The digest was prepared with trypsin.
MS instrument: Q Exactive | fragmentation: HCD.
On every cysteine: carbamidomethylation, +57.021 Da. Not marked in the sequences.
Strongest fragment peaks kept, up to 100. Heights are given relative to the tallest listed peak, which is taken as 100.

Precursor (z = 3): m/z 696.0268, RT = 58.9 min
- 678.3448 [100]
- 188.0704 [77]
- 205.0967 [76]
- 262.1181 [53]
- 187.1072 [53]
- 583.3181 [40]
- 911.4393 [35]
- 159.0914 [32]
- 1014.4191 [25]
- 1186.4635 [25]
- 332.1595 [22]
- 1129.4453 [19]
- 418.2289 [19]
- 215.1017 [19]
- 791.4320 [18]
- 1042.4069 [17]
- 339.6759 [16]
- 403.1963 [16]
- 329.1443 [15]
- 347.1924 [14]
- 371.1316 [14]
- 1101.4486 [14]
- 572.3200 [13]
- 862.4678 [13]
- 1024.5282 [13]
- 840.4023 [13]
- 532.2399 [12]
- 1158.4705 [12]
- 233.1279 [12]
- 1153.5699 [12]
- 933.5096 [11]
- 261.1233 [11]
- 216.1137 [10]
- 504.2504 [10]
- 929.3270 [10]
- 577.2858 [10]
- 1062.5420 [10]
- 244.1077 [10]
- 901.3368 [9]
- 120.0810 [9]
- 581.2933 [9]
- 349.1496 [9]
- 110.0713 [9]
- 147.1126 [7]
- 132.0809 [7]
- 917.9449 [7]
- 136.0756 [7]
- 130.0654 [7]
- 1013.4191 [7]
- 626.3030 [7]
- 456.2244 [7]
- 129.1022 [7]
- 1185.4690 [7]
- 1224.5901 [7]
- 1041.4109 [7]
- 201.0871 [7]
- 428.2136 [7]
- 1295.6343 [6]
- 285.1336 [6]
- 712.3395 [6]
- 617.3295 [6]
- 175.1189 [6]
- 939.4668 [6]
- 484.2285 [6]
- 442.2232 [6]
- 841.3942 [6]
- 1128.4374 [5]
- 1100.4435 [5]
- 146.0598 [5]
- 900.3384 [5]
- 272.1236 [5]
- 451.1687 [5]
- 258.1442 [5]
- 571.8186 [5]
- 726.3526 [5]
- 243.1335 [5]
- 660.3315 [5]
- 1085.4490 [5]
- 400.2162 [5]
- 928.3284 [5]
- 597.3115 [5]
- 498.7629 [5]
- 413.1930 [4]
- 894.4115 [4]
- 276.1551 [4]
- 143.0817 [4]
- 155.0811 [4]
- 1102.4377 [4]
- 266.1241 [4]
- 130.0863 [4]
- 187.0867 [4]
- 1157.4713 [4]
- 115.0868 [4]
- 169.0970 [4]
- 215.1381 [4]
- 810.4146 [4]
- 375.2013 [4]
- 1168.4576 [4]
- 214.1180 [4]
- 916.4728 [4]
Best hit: DVNVFHQAIEAALPYAAEK - 99%
Elemental formula: C95H144N24O29
Calculated monoisotopic mass: 2085.0531 Da
Matched intensity: 45%
Bonds covered: 16 of 18
Precursor neutral mass: 2085.059 Da
Matched peaks:
- 678.3448: y6+
- 187.1072: a2+
- 911.4393: b8+
- 332.1595: internal PYA
- 418.2289: y4+
- 215.1017: b2+
- 791.4320: y7+
- 339.6759: y6++
- 403.1963: internal PYAA
- 329.1443: b3+
- 347.1924: y3+
- 862.4678: y8+
- 1024.5282: b9+
- 840.4023: b7+
- 532.2399: internal PYAAE
- 1153.5699: b10+
- 933.5096: y9+
- 504.2504: b9-NH3++
- 577.2858: b10++
- 1062.5420: y10+
- 120.0810: imm(F)
- 581.2933: y5+
- 110.0713: imm(H)
- 147.1126: y1+
- 136.0756: imm(Y)
- 456.2244: b8++
- 129.1022: y1-H2O+
- 1224.5901: b11+
- 428.2136: b4+
- 1295.6343: b12+
- 712.3395: b6+
- 484.2285: internal FHQA
- 272.1236: internal EAA
- 258.1442: y2-H2O+
- 660.3315: y6-H2O+
- 400.2162: y4-H2O+
- 413.1930: internal FHQ
- 894.4115: b8-NH3+
- 276.1551: y2+
- 130.0863: y1-NH3+
- 916.4728: y9-NH3+